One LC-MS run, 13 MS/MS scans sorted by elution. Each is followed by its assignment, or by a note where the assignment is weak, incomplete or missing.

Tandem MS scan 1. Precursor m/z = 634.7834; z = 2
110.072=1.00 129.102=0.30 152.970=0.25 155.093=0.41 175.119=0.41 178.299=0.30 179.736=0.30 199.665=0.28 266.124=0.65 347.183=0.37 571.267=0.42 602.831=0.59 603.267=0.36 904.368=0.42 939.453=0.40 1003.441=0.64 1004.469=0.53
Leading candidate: HQVWM[Oxidation]SHGDR (90%)
Modified residues: oxidation on M5
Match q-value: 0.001
Neutral mass: 1267.552 Da
Explained peaks: Imm-H at 110.072; y1 at 175.119; b2 at 266.124; b3-H2O at 347.183; y7 at 904.368; y8 at 1003.441

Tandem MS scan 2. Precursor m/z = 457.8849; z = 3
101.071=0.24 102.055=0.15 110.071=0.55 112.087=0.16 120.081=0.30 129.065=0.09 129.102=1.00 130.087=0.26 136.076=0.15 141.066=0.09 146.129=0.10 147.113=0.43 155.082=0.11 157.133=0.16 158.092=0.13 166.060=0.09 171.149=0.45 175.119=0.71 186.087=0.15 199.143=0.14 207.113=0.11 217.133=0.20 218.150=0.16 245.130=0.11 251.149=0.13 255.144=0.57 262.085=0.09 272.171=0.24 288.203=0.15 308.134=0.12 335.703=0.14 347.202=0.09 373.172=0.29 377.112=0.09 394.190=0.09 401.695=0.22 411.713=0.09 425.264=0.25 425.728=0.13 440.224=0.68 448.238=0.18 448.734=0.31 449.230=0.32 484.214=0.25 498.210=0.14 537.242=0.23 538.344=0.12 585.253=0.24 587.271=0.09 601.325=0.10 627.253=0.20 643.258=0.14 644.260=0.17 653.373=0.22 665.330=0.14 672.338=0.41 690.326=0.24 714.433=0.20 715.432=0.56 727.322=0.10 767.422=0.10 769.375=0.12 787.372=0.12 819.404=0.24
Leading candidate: GGAISASSAHM[Oxidation]NPR (90%)
Modified residues: oxidation on M11
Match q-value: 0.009
Neutral mass: 1370.633 Da
Explained peaks: Imm-H at 110.071; Imm-R-NH3 at 112.087; a3 at 158.092; y1 at 175.119; b3 at 186.087; y2-NH3 at 255.144; y2 at 272.171; y10++ at 537.242
Looks chimeric with: M[Oxidation]NDIHLR/2 at m/z 457.73, with b2 at 262.085; y2 at 288.203; b3 at 377.112; y3 at 425.264; y4 at 538.344; b5 at 627.253; y5 at 653.373

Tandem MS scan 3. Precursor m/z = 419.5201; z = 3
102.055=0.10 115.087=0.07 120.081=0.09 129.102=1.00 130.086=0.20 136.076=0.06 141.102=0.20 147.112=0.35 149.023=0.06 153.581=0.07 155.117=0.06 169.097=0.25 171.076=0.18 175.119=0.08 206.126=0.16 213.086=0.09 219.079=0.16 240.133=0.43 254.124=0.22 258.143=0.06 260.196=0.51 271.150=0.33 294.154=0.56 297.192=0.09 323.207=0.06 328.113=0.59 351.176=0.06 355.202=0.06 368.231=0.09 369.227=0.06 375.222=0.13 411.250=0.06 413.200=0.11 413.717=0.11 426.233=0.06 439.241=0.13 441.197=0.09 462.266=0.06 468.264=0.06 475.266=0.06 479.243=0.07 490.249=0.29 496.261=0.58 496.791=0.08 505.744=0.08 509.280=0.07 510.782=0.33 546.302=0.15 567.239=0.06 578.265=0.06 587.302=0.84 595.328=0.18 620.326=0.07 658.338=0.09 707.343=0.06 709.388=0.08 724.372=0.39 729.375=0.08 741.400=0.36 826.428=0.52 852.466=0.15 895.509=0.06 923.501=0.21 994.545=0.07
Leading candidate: DMDGETGKFEK (90%)
Modified residues: none
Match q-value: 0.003
Neutral mass: 1255.538 Da
Explained peaks: Imm-E at 102.055; Imm-F at 120.081; y1-H2O at 129.102; y1-NH3 at 130.086; y1 at 147.112; a2 at 219.079; y2-H2O at 258.143; y6++ at 355.202; y9++ at 505.744; y6 at 709.388
Looks chimeric with: NRPAGVEKPAAPDDLK/4 at m/z 420.23, with y2 at 260.196; b2 at 271.150; y3 at 375.222; b4 at 439.241; y4 at 490.249; b5 at 496.261; y5 at 587.302; b6 at 595.328; y6 at 658.338; b7 at 724.372; y7 at 729.375; y8 at 826.428; b8 at 852.466

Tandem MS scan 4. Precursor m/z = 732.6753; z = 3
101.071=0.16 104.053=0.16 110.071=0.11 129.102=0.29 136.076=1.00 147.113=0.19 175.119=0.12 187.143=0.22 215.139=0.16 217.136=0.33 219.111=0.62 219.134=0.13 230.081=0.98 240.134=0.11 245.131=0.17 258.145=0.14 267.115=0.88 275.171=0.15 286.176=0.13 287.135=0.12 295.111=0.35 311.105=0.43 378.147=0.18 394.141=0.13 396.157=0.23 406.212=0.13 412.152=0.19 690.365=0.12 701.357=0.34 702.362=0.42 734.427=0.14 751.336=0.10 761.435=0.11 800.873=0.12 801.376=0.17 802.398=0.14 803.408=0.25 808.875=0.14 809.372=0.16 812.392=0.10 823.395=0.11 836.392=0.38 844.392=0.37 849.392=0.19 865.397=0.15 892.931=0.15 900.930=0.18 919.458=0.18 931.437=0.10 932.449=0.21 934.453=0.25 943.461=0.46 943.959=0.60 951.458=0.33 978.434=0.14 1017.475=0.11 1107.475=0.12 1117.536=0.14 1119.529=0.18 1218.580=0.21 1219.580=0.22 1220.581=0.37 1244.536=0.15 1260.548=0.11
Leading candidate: YM[Oxidation]TIAVEKHEEGPSAMMQK (99%)
Modified residues: oxidation on M2
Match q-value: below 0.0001
Neutral mass: 2195.004 Da
Explained peaks: Imm-Q at 101.071; Imm-M at 104.053; Imm-H at 110.071; y1-H2O at 129.102; Imm-Y at 136.076; y1 at 147.113; y2-NH3 at 258.145; y2 at 275.171; int. TIA at 286.176; b2 at 311.105; b3-H2O at 394.141; y3 at 406.212; b3 at 412.152; y13++ at 751.336; y14++ at 800.873; y14++ 13C at 801.376; y15++ at 836.392; y8 at 849.392; y16++ at 892.931; y17++ at 943.461; y17++ 13C at 943.959; y9 at 978.434; y10 at 1107.475; b10 at 1218.580; b10 13C at 1219.580; y11 at 1244.536

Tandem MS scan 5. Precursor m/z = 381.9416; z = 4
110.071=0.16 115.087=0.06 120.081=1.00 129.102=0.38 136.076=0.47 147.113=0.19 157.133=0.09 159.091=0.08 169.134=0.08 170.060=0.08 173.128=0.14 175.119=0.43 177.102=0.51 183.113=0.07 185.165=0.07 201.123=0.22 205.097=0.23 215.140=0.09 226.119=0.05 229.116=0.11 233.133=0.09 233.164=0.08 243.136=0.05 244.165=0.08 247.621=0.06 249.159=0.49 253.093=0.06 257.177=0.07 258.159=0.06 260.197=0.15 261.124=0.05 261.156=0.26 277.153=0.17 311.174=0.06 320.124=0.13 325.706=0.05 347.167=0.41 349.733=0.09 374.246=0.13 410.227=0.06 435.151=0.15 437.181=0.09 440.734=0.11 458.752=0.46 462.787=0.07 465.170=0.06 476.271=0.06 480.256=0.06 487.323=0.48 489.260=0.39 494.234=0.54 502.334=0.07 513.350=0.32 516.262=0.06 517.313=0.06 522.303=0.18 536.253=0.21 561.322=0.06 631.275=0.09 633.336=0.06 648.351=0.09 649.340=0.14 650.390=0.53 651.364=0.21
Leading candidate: GFDDLPDDHPLKR (99%)
Modified residues: none
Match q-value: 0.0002
Neutral mass: 1523.737 Da
Explained peaks: Imm-H at 110.071; Imm-F at 120.081; y1 at 175.119; a2 at 177.102; b2 at 205.097; y4++ at 257.177; b3 at 320.124; y5++ at 325.706; b4 at 435.151; y7++ at 440.734; int. PDDH at 465.170; y8-H2O++ at 480.256; y8++ at 489.260; y4 at 513.350

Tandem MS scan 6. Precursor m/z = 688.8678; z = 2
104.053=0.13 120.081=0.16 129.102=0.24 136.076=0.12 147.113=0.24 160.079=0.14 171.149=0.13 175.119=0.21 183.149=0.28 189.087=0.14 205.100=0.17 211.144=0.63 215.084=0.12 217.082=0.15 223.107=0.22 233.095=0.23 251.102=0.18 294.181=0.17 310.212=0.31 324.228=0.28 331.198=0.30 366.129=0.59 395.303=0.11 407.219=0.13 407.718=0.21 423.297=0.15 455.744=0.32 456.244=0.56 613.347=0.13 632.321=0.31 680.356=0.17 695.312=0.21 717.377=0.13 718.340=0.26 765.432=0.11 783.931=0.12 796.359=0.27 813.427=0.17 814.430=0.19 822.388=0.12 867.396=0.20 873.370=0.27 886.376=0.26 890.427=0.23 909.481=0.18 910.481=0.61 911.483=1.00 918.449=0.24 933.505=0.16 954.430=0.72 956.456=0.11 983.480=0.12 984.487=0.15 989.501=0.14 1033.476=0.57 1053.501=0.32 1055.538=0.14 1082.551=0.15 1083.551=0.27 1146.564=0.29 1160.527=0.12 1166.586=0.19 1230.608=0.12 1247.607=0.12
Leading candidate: IPLVSATGSTAM[Oxidation]GR (99%)
Modified residues: oxidation on M12
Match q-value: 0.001
Neutral mass: 1375.721 Da
Explained peaks: Imm-M at 104.053; y1 at 175.119; a2 at 183.149; b2 at 211.144; int. PLV at 310.212; b3 at 324.228; a4 at 395.303; b4 at 423.297; y13++ at 632.321; precursor-NH3++ at 680.356; y7 at 695.312; y8 at 796.359; y9 at 867.396; y10-CH4SO at 890.427; y10 at 954.430; y11-CH4SO at 989.501; y11 at 1053.501; y12 at 1166.586

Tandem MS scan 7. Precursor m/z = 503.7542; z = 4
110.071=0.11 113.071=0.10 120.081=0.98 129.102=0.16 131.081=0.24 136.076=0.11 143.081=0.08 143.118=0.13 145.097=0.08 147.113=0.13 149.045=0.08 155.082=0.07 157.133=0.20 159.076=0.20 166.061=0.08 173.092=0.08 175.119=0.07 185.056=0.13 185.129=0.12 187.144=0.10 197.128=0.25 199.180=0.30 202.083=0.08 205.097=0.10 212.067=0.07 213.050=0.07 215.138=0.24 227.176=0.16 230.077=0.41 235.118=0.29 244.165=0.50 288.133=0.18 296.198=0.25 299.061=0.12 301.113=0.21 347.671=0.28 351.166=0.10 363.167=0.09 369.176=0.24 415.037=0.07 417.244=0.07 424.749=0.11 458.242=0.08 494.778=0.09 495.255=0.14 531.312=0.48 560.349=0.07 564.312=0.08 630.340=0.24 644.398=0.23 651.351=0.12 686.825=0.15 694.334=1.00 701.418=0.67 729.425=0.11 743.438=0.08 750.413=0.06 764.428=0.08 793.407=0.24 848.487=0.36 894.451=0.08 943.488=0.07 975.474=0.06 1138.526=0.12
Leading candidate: DNAILIPHYFSGNSHAAGK (90%)
Modified residues: none
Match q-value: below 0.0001
Neutral mass: 2010.988 Da
Explained peaks: Imm-H at 110.071; Imm-F at 120.081; y1-H2O at 129.102; Imm-Y at 136.076; y1 at 147.113; a2 at 202.083; b2-H2O at 212.067; b2-NH3 at 213.050; b2 at 230.077; b3 at 301.113; y13++ at 686.825; y10 at 975.474; y11 at 1138.526

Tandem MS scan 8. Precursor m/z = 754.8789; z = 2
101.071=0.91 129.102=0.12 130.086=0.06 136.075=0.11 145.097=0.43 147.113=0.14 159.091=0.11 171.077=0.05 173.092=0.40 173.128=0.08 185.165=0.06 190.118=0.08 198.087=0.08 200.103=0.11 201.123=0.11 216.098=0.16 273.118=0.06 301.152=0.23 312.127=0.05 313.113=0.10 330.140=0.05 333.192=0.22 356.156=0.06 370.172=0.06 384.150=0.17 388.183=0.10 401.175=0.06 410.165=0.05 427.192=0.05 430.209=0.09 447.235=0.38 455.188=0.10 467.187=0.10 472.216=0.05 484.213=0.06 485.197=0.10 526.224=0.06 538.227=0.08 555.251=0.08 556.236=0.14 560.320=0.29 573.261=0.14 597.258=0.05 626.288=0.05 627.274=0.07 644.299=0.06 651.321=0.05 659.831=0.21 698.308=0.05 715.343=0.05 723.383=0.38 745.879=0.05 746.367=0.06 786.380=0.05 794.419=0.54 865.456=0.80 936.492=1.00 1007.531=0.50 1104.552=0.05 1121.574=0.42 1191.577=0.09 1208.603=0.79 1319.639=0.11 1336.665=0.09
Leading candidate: TAQSNAAAAYLNWK (50%) / TAQSNAAAAYINWK (50%)
Leucine and isoleucine cannot be told apart here.
Neutral mass: 1507.743 Da
Explained peaks for the first candidate: Imm-Q at 101.071; y1-H2O at 129.102; y1-NH3 at 130.086; Imm-Y at 136.075; a2 at 145.097; y1 at 147.113; Imm-W at 159.091; b2 at 173.092; int. QS-H2O at 198.087; int. AQ at 200.103; int. QS at 216.098; int. SNA at 273.118; b3 at 301.152; int. QSN at 330.140; y2 at 333.192; b4-H2O at 370.172; b4 at 388.183; int. AQSN at 401.175; y3-NH3 at 430.209; y3 at 447.235; b5-H2O at 484.213; b5-NH3 at 485.197; b6-H2O at 555.251; b6-NH3 at 556.236; y4 at 560.320; b6 at 573.261; b7-H2O at 626.288; b7-NH3 at 627.274; b7 at 644.299; y12-H2O++ at 659.831; b8-NH3 at 698.308; b8 at 715.343; y5 at 723.383; precursor-H2O++ at 745.879; precursor-NH3++ at 746.367; b9 at 786.380; y6 at 794.419; y7 at 865.456; y8 at 936.492; y9 at 1007.531; y10-NH3 at 1104.552; y10 at 1121.574; y11-NH3 at 1191.577; y11 at 1208.603; y12-NH3 at 1319.639; y12 at 1336.665

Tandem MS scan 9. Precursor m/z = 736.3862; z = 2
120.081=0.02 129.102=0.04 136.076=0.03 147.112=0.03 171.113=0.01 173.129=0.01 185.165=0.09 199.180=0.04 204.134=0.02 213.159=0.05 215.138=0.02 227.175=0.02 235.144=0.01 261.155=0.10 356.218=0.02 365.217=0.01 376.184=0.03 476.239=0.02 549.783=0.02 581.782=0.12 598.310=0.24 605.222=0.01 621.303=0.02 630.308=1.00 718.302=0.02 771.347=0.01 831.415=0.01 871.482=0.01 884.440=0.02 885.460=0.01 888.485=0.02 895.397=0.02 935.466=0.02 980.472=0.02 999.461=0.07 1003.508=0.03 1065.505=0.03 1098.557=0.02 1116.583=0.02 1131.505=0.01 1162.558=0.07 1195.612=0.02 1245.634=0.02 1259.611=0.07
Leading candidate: LVPPGIM[Oxidation]MQIDGGK (50%) / LVPPGIMM[Oxidation]QIDGGK (45%)
The peaks do not settle the modification site.
Species: Rhizobium johnstonii
Neutral mass: 1470.758 Da
Explained peaks for the first candidate: y1-H2O at 129.102; y1 at 147.112; int. GI at 171.113; a2 at 185.165; y2 at 204.134; b2 at 213.159; y3 at 261.155; int. PPGI at 365.217; y4 at 376.184; y11-CH4SO++ at 549.783; y11++ at 581.782; y12-CH4SO++ at 598.310; y12-H2O++ at 621.303; y12++ at 630.308; y8 at 895.397; y10 at 1065.505; y11-CH4SO at 1098.557; y11 at 1162.558; y12-CH4SO at 1195.612; y12 at 1259.611

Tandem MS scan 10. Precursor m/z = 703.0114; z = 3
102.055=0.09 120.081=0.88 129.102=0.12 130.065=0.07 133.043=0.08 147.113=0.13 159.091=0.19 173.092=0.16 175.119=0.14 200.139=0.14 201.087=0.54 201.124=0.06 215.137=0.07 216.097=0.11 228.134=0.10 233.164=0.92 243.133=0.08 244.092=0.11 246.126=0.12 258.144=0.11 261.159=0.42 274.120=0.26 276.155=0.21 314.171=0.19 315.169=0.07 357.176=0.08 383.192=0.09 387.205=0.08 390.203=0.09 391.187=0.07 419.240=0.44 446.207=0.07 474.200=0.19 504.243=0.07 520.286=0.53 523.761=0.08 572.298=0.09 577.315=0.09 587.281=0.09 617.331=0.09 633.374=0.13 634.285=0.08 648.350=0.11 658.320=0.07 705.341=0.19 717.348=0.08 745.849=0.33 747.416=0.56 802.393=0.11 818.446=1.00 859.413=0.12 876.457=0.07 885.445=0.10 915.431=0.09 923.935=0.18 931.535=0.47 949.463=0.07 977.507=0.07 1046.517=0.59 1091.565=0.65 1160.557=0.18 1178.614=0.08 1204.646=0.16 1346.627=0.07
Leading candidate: FLENLGSWNPMLAKDDEK (99%)
Modified residues: none
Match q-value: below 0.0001
Neutral mass: 2106.012 Da
Explained peaks: Imm-E at 102.055; Imm-F at 120.081; y1-H2O at 129.102; y1 at 147.113; Imm-W at 159.091; int. AK at 200.139; int. LE-CO at 215.137; int. EN-CO at 216.097; int. NL at 228.134; a2 at 233.164; int. LE at 243.133; int. EN at 244.092; y2-H2O at 258.144; b2 at 261.159; int. SW at 274.120; y2 at 276.155; int. LEN at 357.176; b3 at 390.203; y3 at 391.187; b4 at 504.243; y9++ at 523.761; b5 at 617.331; y6 at 705.341; y12++ at 717.348; y13++ at 745.849; y14++ at 802.393; y15++ at 859.413; y16-NH3++ at 915.431; y16++ at 923.935; y8 at 949.463; y9 at 1046.517; y10 at 1160.557; y11 at 1346.627
Looks chimeric with: AEIC[Carbamidomethyl]LANITPFR/2 at m/z 702.87, with y1 at 175.119; b2 at 201.087; b3 at 314.171; y3 at 419.240; b4 at 474.200; y4 at 520.286; b5 at 587.281; y5 at 633.374; b6 at 658.320; y6 at 747.416; y7 at 818.446; b8 at 885.445; y8 at 931.535; y9 at 1091.565; y10 at 1204.646

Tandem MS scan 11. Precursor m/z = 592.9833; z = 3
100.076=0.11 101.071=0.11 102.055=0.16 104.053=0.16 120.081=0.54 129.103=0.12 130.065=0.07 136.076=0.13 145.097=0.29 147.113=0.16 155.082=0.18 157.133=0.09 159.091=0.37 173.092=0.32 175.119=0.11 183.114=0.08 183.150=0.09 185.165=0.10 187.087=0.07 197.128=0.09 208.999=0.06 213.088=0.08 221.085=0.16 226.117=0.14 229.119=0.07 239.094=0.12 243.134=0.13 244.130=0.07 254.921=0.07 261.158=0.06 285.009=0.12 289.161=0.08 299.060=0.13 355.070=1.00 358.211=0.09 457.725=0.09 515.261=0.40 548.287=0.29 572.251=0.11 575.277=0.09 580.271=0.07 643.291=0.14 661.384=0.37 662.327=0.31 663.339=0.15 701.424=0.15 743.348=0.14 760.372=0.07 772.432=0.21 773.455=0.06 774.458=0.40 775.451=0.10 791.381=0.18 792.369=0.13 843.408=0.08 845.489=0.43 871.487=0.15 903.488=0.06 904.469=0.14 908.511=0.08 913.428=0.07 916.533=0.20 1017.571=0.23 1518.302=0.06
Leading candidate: ATASGMAAVTAAILC[Carbamidomethyl]QLK (90%)
Modified residues: carbamidomethylation on C15
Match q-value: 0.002
Neutral mass: 1775.928 Da
Explained peaks: Imm-Q at 101.071; Imm-M at 104.053; y1-H2O at 129.103; a2 at 145.097; y1 at 147.113; b2-H2O at 155.082; b2 at 173.092; b3-H2O at 226.117; b3 at 244.130; y4 at 548.287; b7-H2O at 572.251; b8-H2O at 643.291; b9 at 760.372; y6 at 774.458; b10-H2O at 843.408; y7 at 845.489; y8 at 916.533; y9 at 1017.571

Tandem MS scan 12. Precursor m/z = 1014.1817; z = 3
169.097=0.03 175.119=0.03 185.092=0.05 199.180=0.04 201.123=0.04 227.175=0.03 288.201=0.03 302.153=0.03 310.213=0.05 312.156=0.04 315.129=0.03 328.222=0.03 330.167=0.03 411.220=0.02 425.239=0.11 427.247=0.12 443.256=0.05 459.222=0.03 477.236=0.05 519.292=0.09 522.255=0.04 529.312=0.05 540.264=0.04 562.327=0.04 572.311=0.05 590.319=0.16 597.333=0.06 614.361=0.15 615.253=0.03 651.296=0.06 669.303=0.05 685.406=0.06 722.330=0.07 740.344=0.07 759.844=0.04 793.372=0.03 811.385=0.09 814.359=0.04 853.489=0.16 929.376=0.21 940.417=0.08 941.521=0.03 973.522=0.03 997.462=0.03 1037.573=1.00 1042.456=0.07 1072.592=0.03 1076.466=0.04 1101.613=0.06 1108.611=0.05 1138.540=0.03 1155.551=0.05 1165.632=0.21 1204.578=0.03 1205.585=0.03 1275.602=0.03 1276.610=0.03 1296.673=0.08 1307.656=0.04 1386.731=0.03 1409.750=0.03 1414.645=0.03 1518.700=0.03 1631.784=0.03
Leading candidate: EISLFPM[Oxidation]NQQAQDLLMGAPSPAAPTQLR (99%)
Modified residues: oxidation on M7
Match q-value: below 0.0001
Neutral mass: 3039.523 Da
Explained peaks: int. AP at 169.097; y1 at 175.119; int. PS at 185.092; int. LL-CO at 199.180; int. IS at 201.123; int. LL at 227.175; y2 at 288.201; int. LMG at 302.153; b3-H2O at 312.156; int. AQD at 315.129; b3 at 330.167; b4-H2O at 425.239; y8++ at 427.247; b4 at 443.256; y10++ at 519.292; a5 at 562.327; b5-H2O at 572.311; b5 at 590.319; y5-NH3 at 597.333; y5 at 614.361; int. PM[Oxidation]NQQ at 615.253; y6 at 685.406; y8 at 853.489; y10 at 1037.573; y11 at 1108.611; y12 at 1165.632; b10 at 1204.578; b10 13C at 1205.585; b11 at 1275.602; b11 13C at 1276.610; y13 at 1296.673; y14 at 1409.750; b13 at 1518.700; b14 at 1631.784

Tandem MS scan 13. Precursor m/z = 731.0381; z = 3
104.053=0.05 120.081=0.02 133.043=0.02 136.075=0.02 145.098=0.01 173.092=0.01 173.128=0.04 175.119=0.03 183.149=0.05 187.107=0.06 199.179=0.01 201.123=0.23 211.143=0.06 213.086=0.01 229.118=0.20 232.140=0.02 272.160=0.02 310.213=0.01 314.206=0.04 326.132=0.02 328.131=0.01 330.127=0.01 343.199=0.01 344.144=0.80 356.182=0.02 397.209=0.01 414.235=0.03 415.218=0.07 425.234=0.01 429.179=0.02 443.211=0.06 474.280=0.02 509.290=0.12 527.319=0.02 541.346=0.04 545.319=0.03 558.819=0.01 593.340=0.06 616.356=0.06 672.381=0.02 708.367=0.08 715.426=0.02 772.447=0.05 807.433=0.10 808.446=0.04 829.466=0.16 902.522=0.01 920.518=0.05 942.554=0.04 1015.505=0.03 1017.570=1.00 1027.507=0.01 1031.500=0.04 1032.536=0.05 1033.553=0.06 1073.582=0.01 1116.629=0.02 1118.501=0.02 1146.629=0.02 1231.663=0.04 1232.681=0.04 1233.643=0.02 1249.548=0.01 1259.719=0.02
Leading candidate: TGALAIGSSEAC[Carbamidomethyl]MLGGVAAWLR (90%)
Modified residues: carbamidomethylation on C12
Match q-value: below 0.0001
Neutral mass: 2190.092 Da
Explained peaks: Imm-M at 104.053; Imm-C(cam) at 133.043; y1 at 175.119; b4 at 343.199; b5 at 414.235; y3 at 474.280; b6 at 527.319; y4 at 545.319; y5 at 616.356; y6 at 715.426; y7 at 772.447; y8 at 829.466; y9 at 942.554; y10 at 1073.582; b12 at 1118.501; b13 at 1249.548
Looks chimeric with: DLDVPLVDAYLAR/2 at m/z 730.39, with b2 at 229.118; b3 at 344.144; b4 at 443.211; y5 at 593.340; y6 at 708.367; y7 at 807.433; y8 at 920.518; y9 at 1017.570; y11 at 1231.663

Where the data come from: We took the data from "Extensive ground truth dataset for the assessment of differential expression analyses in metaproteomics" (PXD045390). FASP (pure cultures, matrix 1) or S-Trap (matrices 2, 3) lysis and tryptic digestion, C18 desalting; peptides mixed at defined ratios; 1 µg on 75 cm C18 nanoLC, 140 min gradient, Orbitrap Exploris 480 DDA top15. Proteins were proteolysed with trypsin. How were the spectra acquired? On Orbitrap Exploris 480, using HCD.